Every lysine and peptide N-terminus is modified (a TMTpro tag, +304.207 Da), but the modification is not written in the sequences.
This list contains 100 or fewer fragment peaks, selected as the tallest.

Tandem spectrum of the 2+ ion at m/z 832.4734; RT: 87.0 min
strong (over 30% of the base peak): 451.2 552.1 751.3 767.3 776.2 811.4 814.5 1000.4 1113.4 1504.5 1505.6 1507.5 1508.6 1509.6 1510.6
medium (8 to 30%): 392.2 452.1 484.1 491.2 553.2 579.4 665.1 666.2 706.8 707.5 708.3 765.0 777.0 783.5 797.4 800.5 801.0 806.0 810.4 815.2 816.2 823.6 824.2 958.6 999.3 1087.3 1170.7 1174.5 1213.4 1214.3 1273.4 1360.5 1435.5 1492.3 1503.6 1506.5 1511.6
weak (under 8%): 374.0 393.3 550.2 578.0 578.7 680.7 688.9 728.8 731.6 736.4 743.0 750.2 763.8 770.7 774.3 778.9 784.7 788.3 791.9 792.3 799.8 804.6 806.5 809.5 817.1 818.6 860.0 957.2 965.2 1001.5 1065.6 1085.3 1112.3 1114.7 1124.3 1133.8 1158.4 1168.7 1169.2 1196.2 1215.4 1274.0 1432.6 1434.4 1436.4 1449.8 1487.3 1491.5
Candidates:
#1 SVSEEYITK | 0.99
Elemental formula: C62[13C]14H124N12[15N]4O24; Monoisotopic mass: 1662.9325 Da; Share of listed intensity explained: 16%; Cleavages seen: 5 of 8; Protein match: Gp13.2 (13.2, B6V2Q2); Residues: 8-16; Protein's organism: Bacillus phage; Precursor neutral mass: 1662.932 Da; Residues the ladder does not order: S3-Y6
Matched peaks:
  392.2 b1
  393.3 b1 13C
  451.2 y1
  452.1 y1 13C
  491.2 b2
  550.2 a3
  552.1 y2
  553.2 y2 13C
  665.1 y3
  810.4 y4-H2O
  823.6 p-H2O^2
  824.2 p-NH3^2
  999.3 b6
  1112.3 b7
  1213.4 b8

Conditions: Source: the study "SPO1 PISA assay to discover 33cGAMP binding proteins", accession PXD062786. The sample material stems from Bacillus phage SPO1. Sample details: material: phage-infected cell lysate; extract: soluble protein after heat treatment (PISA); multiplexed conditions: buffer control, 3′3′-cGAMP 200 µM, 3′3′-cGG 200 µM; heat gradient 48–58 °C. Proteins were subjected to digestion with trypsin. For these measurements the instrument was Orbitrap Eclipse and fragmentation was done by CID. Fragment tolerance: 0.5 m/z.